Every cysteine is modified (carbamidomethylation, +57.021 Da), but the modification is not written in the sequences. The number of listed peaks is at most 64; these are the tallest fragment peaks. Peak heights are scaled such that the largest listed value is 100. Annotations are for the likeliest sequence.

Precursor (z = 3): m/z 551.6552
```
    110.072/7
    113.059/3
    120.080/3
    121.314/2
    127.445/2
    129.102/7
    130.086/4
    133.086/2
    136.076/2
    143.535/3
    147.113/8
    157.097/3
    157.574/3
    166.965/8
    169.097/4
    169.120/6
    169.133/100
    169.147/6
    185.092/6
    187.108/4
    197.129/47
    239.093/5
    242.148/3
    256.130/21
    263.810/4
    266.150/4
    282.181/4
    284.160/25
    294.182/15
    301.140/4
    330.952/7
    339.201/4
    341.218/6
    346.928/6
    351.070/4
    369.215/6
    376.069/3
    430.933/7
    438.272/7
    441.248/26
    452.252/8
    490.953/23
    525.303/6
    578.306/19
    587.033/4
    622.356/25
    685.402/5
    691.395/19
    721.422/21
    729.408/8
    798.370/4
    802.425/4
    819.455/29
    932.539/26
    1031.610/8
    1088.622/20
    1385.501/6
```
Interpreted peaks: y1 = 147.11, y2 = 294.18, y3 = 441.25, y4 = 578.31, y5 = 691.40, y6 = 819.46, y7 = 932.54, y8 = 1031.61, y9 = 1088.62, y12(2+) = 685.40, b2 = 197.13, b3 = 284.16, b5 = 452.25, b7 = 622.36, b8 = 721.42, y1-18 = 129.10, y1-17 = 130.09, y6-17 = 802.43, b3-18 = 266.15, a2 = 169.13, int. GV = 157.10, int. PA = 169.10, int. SP = 185.09, int. VS = 187.11, int. LQ = 242.15, int. SPA = 256.13, int. PAL = 282.18, int. PALG = 339.20, int. VLQ = 341.22, int. SPAL = 369.22, int. PALGV = 438.27, Imm-H = 110.07, Imm-F = 120.08
Shortlist:
- PVSPALGVLQLHFFK - 0.99
Precursor error: -0.7 ppm; Share of listed intensity explained: 80%; Protein match: tRNA wybutosine-synthesizing protein 4 (LCMT2, O60294); Protein positions: 439-453; Taxon: Homo sapiens; Neutral mass: 1651.944 Da

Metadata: In terms of species, the sample is from Homo sapiens. The technique used to fragment the peptides was HCD.